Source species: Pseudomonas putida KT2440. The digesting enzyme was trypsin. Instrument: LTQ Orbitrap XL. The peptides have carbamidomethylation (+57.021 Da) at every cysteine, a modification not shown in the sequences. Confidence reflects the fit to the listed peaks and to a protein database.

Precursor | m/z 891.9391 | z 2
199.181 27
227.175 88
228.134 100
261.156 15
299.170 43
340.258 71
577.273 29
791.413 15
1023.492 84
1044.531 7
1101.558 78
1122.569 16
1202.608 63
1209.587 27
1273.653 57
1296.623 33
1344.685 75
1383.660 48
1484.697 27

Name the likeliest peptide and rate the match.
LNATSSSVMTTLNAMNK [0.99]

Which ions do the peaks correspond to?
{"y2+": 261.156, "y5+": 577.273, "y7+": 791.413, "y9+": 1023.492, "y10+": 1122.569, "y11+": 1209.587, "y12+": 1296.623, "y13+": 1383.660, "y14+": 1484.697, "b2+": 228.134, "b3+": 299.170}
Probably co-isolated: LILVAATGTNNVDLAAAR [z=2] - b2+ 227.175, b3+ 340.258, y11+ 1101.558, y12+ 1202.608, y14+ 1344.685